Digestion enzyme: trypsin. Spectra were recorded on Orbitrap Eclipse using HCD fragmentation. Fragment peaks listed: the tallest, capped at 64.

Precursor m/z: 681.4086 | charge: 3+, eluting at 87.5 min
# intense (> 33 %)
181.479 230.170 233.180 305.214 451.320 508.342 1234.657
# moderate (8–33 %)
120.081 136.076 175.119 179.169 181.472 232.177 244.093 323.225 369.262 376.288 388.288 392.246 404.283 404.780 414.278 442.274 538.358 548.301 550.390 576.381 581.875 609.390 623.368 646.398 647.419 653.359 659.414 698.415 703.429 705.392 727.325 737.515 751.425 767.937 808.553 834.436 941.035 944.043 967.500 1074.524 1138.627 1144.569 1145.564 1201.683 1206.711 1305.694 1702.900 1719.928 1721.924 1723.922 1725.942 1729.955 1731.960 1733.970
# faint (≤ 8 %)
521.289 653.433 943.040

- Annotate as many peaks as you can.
  * 451.320 = y1
* 508.342 = y2
* 305.214 = intact tag
* 1234.657 = y9
* 623.368 = y3
* 404.780 = b2^2
* 737.515 = b1
* 967.500 = y6
* 808.553 = b2
* 646.398 = b7^2
* 581.875 = b6^2
* 538.358 = b5^2
* 1305.694 = y10
* 751.425 = y4
* 369.262 = b1^2
* 767.937 = b9^2

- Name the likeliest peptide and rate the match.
  (+304.21)-K(+304.21)APGLSEQN(+0.98)GK(+304.21)
Confidence in the match: very high, 99%

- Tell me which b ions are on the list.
  b1, b2, b5, b6, b7 and b9.

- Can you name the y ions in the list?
  y1, y2, y3, y4, y6, y9 and y10.